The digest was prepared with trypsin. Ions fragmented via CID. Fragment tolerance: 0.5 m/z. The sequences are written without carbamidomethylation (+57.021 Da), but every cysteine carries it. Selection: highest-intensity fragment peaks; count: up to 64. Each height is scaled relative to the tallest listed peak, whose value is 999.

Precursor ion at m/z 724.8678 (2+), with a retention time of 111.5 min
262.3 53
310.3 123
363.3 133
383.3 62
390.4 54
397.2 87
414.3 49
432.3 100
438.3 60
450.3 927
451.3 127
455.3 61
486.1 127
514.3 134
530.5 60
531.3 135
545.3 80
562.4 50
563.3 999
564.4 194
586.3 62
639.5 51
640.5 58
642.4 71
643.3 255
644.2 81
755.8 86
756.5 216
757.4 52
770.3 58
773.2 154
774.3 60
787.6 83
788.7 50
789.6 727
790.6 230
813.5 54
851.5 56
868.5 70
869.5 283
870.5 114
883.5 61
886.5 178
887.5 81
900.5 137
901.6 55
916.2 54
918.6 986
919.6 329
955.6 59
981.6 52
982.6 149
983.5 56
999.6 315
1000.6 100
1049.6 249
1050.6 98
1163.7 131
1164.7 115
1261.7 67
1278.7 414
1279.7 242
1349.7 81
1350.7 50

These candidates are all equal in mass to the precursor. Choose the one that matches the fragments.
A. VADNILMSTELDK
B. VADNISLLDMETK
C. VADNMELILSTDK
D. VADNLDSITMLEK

C.

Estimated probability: 0.99
Annotated peaks:
y2	262.3
y3	363.3
b4-17	383.3
y4-18	432.3
y4	450.3
y4 isotope	451.3
b5-17	514.3
b5	531.3
y5-18	545.3
y5	563.3
y5 isotope	564.4
b6-18	642.4
b6-17	643.3
b6-17 isotope	644.2
b7-17	756.5
b7-17 isotope	757.4
y7	789.6
y7 isotope	790.6
b8-18	868.5
b8-17	869.5
b8-17 isotope	870.5
b8	886.5
b8 isotope	887.5
y8-18	900.5
y8	918.6
y8 isotope	919.6
b9-18	981.6
b9-17	982.6
b9-17 isotope	983.5
b9	999.6
b9 isotope	1000.6
y9	1049.6
y9 isotope	1050.6
y10	1163.7
y10 isotope	1164.7
y11-17	1261.7
y11	1278.7
y11 isotope	1279.7
y12	1349.7
y12 isotope	1350.7